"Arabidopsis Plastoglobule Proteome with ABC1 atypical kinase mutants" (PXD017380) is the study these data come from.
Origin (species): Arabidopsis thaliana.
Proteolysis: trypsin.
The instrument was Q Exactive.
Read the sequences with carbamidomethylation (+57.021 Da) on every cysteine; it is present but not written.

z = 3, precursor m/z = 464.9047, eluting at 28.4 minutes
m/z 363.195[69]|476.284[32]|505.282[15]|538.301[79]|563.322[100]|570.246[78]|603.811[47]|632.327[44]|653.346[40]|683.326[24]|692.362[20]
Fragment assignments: 363.195 = y3 +TSR; 476.284 = y4 +L; 563.322 = y5 +S; 692.362 = y6 +E; 538.301 = y9(2+) +NRL; 603.811 = y10(2+) +M; 632.327 = y11(2+) +G; 570.246 = b5-H2O; 683.326 = b6-H2O
Interpretation: EGMNRLESLTSR (confidence 0.99)
Modifications: none | Calculated monoisotopic mass: 1391.6827 Da | Matched intensity: 90% | Backbone bonds with an ion: 7 of 11 | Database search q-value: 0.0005 | Precursor neutral mass: 1391.692 Da | Stretches of unproven order: N4-L6, T10-R12